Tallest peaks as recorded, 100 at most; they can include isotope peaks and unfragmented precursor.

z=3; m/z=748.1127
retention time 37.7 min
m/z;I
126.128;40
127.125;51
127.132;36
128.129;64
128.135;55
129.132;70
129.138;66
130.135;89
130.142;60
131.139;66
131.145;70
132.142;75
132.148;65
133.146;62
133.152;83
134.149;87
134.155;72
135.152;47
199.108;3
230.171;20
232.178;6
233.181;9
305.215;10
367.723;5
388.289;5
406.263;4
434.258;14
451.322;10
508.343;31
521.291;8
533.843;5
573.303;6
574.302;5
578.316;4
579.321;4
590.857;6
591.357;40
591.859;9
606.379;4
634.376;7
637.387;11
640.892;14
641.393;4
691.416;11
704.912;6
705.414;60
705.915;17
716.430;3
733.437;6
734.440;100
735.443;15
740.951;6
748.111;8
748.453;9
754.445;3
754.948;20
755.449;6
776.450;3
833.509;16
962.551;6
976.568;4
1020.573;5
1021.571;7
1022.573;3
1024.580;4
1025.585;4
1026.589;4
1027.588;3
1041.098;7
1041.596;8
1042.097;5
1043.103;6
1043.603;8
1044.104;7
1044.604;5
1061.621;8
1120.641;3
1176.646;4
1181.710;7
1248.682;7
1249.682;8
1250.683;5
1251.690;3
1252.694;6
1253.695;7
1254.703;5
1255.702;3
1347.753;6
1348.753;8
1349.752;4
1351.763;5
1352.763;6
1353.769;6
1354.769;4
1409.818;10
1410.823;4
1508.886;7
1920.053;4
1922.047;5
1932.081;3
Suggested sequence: [TMTpro]-ESLK[TMTpro]DVEVPEGK[TMTpro]
Conf.: 99%
Mass error: +5.6 ppm
Matched intensity: 85%
Cleavages seen: 11 of 11
Taxon: Mus musculus
Fragment assignments: [(734.440, "y4"), (130.135, "tag reporter"), (134.149, "tag reporter"), (133.152, "tag reporter"), (132.142, "tag reporter"), (134.155, "tag reporter"), (131.145, "tag reporter"), (129.132, "tag reporter"), (129.138, "tag reporter"), (131.139, "tag reporter"), (132.148, "tag reporter"), (128.129, "tag reporter"), (133.146, "tag reporter"), (705.414, "b7++"), (130.142, "tag reporter"), (128.135, "tag reporter"), (127.125, "tag reporter"), (135.152, "tag reporter"), (126.128, "tag reporter"), (591.357, "b5++"), (127.132, "tag reporter"), (508.343, "y2"), (754.948, "b8++"), (705.915, "b7++ M+1"), (833.509, "y5"), (735.443, "y4 M+1"), (640.892, "b6++"), (434.258, "b1"), (637.387, "y3"), (305.215, "cleaved tag"), (451.322, "y1"), (1409.818, "b7"), (748.453, "int SLK[TMTpro]D"), (591.859, "b5++ M+1"), (521.291, "b2"), (1061.621, "y7"), (748.111, "prec+++"), (634.376, "b3"), (1508.886, "b8"), (1181.710, "b5"), (962.551, "y6"), (755.449, "b8++ M+1"), (533.843, "b4++"), (367.723, "y4++"), (406.263, "a1"), (641.393, "b6++ M+1"), (606.379, "a3"), (1410.823, "b7 M+1"), (1176.646, "y8"), (716.430, "y4-H2O"), (776.450, "int K[TMTpro]DVE")]

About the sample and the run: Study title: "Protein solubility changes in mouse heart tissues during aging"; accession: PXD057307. The sample originates from Mus musculus. Experimental condition: material: heart tissue; fraction: 31. Proteolysis was carried out with trypsin. Spectra from Q Exactive HF, fragmentation method HCD.